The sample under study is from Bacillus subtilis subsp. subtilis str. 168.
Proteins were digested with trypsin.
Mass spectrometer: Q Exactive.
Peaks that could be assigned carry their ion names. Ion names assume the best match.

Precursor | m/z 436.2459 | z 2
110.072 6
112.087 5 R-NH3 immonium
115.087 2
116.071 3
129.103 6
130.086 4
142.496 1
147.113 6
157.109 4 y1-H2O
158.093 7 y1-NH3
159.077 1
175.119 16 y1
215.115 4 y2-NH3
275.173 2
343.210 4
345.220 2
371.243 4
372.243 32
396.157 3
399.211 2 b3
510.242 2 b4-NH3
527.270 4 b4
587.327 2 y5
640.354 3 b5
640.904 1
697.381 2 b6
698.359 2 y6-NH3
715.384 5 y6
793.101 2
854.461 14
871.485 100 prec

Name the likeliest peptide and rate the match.
RQNQIGR - 99%

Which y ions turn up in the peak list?
y1, y5 and y6.

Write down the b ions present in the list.
b3, b4, b5 and b6.